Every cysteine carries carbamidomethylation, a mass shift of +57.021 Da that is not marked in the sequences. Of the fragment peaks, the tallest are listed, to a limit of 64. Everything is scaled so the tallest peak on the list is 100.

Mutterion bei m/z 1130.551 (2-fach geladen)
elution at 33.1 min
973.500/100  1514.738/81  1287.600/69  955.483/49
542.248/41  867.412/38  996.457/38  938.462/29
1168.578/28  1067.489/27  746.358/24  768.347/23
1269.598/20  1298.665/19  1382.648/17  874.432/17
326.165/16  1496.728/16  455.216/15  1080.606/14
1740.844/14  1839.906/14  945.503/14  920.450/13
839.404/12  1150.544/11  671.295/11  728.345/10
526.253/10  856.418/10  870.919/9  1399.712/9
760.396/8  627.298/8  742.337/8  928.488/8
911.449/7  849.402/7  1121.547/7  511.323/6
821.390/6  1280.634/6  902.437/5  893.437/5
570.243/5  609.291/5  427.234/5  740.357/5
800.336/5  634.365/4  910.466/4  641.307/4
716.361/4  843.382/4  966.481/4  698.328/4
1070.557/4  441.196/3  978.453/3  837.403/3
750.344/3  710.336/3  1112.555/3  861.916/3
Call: EKNTSSLNVPVETDPEVEATT (90%)
PTMs: none
Formula: C94H154N24O40
Cleavages seen: 9 of 20
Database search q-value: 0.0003
Observed mass: 2259.087 Da
Stretches of unproven order: E1-L7, V11-E12, P15-E16, E18-T21
Interpreted peaks: {"455.216": "int(PEVE)", "526.253": "int(PEVEA)", "542.248": "int(PVETD)", "627.298": "int(PEVEAT)", "728.345": "y7-18", "746.358": "y7", "760.396": "b7", "843.382": "y8-18", "856.418": "b8-18", "861.916": "b16-18^2", "870.919": "b16^2", "874.432": "b8", "911.449": "b17-18^2", "920.450": "b17^2", "945.503": "a9", "955.483": "b9-18", "973.500": "b9", "1070.557": "b10", "1121.547": "precursor-18^2", "1269.598": "y12-18", "1287.600": "y12", "1298.665": "b12", "1399.712": "b13", "1496.728": "b14-18", "1514.738": "b14", "1740.844": "b16", "1839.906": "b17"}

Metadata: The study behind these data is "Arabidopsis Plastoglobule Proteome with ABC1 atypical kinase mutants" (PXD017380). In terms of species, the sample is from Arabidopsis thaliana. Recorded for this sample: strain: Col-0; time: 2.5 weeks growth; medium: soil, 16 hour photoperiod. Protein digestion was performed with trypsin. Run on Q Exactive.